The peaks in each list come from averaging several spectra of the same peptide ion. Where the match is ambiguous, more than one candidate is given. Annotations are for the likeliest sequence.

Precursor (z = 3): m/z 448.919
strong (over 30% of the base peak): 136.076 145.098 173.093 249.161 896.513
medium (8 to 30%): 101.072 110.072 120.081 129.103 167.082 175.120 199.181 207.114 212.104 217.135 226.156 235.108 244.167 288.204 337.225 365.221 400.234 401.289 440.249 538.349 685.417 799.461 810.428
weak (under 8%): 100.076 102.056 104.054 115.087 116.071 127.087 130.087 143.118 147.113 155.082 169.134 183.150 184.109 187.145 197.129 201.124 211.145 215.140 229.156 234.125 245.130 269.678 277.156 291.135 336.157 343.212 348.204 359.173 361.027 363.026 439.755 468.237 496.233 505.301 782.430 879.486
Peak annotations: 175.120 = y1 +R; 288.204 = y2 +L; 401.289 = y3 +L; 538.349 = y4 +H; 269.678 = y4^2+; 685.417 = y5 +F; 343.212 = y5^2+; 799.461 = y6 +N; 400.234 = y6^2+; 896.513 = y7 +P; 505.301 = y8^2+ +L; 173.093 = b2 +TA; 336.157 = b3 +Y; 782.430 = y6-17; 879.486 = y7-17; 440.249 = y7-17^2+; 155.082 = b2-18; 145.098 = a2; 183.150 = int. LP-28; 184.109 = int. PN-28; 207.114 = int. AY-28; 211.145 = int. LP; 212.104 = int. PN; 235.108 = int. AY; 249.161 = int. YL-28; 277.156 = int. YL; 359.173 = int. PNF; 496.233 = int. PNFH; 110.072 = immonium H; 120.081 = immonium F; 136.076 = immonium Y
Peptide call: TAYLPNFHLLR
Match confidence: 0.99
Chemical formula: C64H97N17O15
Calculated monoisotopic mass: 1343.7350 Da
Bonds covered: 9 of 10
Order not fixed by the main ion series: T1-A2

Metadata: Sample species: Escherichia coli. Which fragmentation method? HCD.